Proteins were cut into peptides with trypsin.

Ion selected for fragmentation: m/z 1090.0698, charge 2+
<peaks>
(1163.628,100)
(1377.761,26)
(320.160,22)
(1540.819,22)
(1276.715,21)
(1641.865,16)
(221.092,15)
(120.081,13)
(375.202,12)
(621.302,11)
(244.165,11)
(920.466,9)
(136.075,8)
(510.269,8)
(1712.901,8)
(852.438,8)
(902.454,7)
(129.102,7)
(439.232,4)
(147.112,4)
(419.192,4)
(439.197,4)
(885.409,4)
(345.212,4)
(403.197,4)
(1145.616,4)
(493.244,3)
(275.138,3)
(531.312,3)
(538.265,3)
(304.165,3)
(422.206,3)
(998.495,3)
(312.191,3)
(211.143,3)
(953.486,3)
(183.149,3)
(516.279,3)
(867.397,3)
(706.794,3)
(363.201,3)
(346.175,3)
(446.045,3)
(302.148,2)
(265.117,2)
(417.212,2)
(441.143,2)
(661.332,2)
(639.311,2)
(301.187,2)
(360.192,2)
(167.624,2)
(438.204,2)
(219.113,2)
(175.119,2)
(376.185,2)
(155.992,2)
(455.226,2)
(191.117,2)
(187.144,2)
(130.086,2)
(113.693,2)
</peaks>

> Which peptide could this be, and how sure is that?
* YGVFATYTLPLTSSFSVTPK, probability 95%
* YGVFATYTLPLSSSFSITPK, probability 5%
The fragments do not clearly separate these candidates.

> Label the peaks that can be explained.
y11 1163.628
y13 1377.761
b3 320.160
y14 1540.819
y12 1276.715
y15 1641.865
b2 221.092
F immonium 120.081
int. GVFA 375.202
b6-H2O 621.302
y2 244.165
Y immonium 136.075
a5 510.269
y16 1712.901
y8 852.438
y1-H2O 129.102
y1 147.112
b8-H2O 885.409
y3 345.212
y11-H2O 1145.616
y5 531.312
b5 538.265
int. GVF 304.165
b9-H2O 998.495
int. TLP 312.191
int. LP 211.143
y9 953.486
int. LP-CO 183.149
b3-H2O 302.148
int. TY 265.117
b6 639.311
int. FA 219.113
int. FA-CO 191.117
y1-NH3 130.086

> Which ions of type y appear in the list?
y1, y2, y3, y5, y8, y9, y11, y12, y13, y14, y15 and y16.

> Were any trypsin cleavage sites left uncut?
Count: 0.

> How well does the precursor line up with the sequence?
m/z calculated: 1090.0697. Resulting error: +0.1 ppm.

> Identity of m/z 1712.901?
For m/z 1712.901, the assignment is y16: the last 16 residues (ATYTLPLTSSFSVTPK), charge 1+.